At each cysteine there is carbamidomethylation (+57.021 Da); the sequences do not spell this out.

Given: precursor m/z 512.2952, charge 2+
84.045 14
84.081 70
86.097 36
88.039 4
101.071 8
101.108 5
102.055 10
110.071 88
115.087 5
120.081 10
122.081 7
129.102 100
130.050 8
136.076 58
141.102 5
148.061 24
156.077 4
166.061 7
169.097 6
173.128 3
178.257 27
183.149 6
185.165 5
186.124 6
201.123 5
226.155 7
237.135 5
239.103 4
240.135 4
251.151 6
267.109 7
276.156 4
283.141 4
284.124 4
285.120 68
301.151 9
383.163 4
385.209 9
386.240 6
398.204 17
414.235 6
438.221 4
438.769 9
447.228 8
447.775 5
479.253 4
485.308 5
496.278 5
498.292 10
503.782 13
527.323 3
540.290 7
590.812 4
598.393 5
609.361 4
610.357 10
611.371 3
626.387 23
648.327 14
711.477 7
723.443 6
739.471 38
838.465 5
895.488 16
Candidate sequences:
  KGDIVIIHE [99%]
PTMs: none; Intensity explained: 61%; Cleavages seen: 7 of 8; Source protein: Nostrin (NOSTRIN, Q8IVI9); Protein positions: 461-469; Taxon: Homo sapiens; Measured neutral mass: 1022.576 Da; Order not fixed by the main ion series: V5-I6
Explained peaks:
| m/z | ion |
|---|---|
| 148.061 | y1 |
| 285.120 | y2 |
| 398.204 | y3 |
| 610.357 | y5 |
| 723.443 | y6 |
| 838.465 | y7 |
| 895.488 | y8 |
| 186.124 | b2 |
| 301.151 | b3 |
| 414.235 | b4 |
| 626.387 | b6 |
| 739.471 | b7 |
| 438.769 | b8++ |
| 130.050 | y1-H2O |
| 267.109 | y2-H2O |
| 169.097 | b2-NH3 |
| 283.141 | b3-H2O |
| 284.124 | b3-NH3 |
| 496.278 | b5-NH3 |
| 609.361 | b6-NH3 |
| 101.108 | a1 |
| 386.240 | a4 |
| 598.393 | a6 |
| 711.477 | a7 |
| 503.782 | p-NH3++ |
| 251.151 | int IH |
| 385.209 | int GDIV |
| 84.045 | Imm-E-H2O |
| 84.081 | Imm-K-NH3 |
| 86.097 | Imm-L/I |
| 88.039 | Imm-D |
| 102.055 | Imm-E |
| 110.071 | Imm-H |

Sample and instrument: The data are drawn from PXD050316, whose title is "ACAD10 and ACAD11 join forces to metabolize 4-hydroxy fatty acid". Sample source (organism): Homo sapiens. Recorded for this sample: material: cell lysate affinity pull-down; extract: anti-HA pull-down. Protein digestion was performed with Glu-C. Instrument = Orbitrap Fusion Lumos; fragmentation = HCD.